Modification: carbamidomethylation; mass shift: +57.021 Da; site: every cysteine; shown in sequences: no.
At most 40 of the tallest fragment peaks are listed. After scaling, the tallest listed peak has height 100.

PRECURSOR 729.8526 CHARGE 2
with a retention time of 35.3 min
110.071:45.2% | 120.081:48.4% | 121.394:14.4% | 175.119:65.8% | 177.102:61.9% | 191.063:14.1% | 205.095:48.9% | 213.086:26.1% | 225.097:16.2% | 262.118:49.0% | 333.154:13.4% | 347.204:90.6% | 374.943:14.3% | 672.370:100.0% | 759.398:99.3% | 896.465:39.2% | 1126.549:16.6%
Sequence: GFGATEHSPIDATR (near certain)
Elemental formula: C62H95N19O22
Intensity explained: 91%
Bond coverage: 8 of 13
Neutral mass: 1457.691 Da
Residues whose order the peaks leave open: G1-F2, T5-E6, P9-D11, A12-T13
What each peak is:
110.071:45.2% (H immonium) | 120.081:48.4% (F immonium) | 121.394:14.4% (?) | 175.119:65.8% (y(1)) | 177.102:61.9% (a(2)) | 191.063:14.1% (?) | 205.095:48.9% (b(2)) | 213.086:26.1% (?) | 225.097:16.2% (internal HS) | 262.118:49.0% (b(3)) | 333.154:13.4% (b(4)) | 347.204:90.6% (y(3)) | 374.943:14.3% (?) | 672.370:100.0% (y(6)) | 759.398:99.3% (y(7)) | 896.465:39.2% (y(8)) | 1126.549:16.6% (y(10))

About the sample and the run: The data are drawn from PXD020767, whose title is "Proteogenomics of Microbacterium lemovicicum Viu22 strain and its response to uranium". Source species: Microbacterium sp. LEw-1055. Sample conditions: strain: Viu22. Cleavage enzyme: trypsin. Spectra from Q Exactive HF.